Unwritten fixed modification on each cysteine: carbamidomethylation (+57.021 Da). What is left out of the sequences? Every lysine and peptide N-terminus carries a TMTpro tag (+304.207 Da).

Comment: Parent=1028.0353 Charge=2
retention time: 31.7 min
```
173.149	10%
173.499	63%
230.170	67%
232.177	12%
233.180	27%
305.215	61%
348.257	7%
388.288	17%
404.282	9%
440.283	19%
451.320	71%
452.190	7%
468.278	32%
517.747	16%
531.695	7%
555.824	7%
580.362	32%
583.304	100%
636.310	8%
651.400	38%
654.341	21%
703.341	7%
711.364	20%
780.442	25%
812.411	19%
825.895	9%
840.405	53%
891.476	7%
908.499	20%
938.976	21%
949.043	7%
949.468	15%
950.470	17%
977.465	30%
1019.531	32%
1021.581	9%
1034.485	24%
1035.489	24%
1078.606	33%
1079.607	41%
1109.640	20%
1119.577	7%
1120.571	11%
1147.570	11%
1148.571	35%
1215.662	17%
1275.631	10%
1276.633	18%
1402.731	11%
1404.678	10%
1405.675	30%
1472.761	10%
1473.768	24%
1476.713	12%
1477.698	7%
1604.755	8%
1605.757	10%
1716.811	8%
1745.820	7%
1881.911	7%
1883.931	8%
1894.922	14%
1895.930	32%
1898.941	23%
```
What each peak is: 451.320 = y1 +K | 580.362 = y2 +E | 651.400 = y3 +A | 780.442 = y4 +E | 908.499 = y5 +Q | 1021.581 = y6 +L | 1078.606 = y7 +G | 1215.662 = y8 +H | 1472.761 = y11 +AGE | 468.278 = b1 +Y | 583.304 = b2 +D | 654.341 = b3 +A | 711.364 = b4 +G | 840.405 = b5 +E | 977.465 = b6 +H | 1034.485 = b7 +G | 517.747 = b7(2+) | 1147.570 = b8 +L | 1275.631 = b9 +Q | 1404.678 = b10 +E | 1604.755 = b12 +AE | 891.476 = y5-NH3 | 440.283 = a1 | 812.411 = a5 | 949.468 = a6 | 1119.577 = a8 | 1019.531 = prec-NH3(2+) | 305.215 = intact tag | 950.470 = a6+i | 1035.489 = b7+i | 1079.607 = y7+i | 1605.757 = b12+i
Best candidate: YDAGEHGLQEAEK, high, 99%
Mods: only the fixed ones
Calculated monoisotopic mass: 2054.0566 Da
Error: -0.3 ppm
Share of listed intensity explained: 60%
Cleavages seen: 12 of 12
Neutral mass: 2054.056 Da
Order taken from the database: none

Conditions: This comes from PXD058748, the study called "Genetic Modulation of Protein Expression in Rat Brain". Taxonomy: Rattus norvegicus. The sample: material: whole brain. Proteolytic enzyme: trypsin. The mass spectrometer used was Orbitrap Fusion, with HCD as the fragmentation method.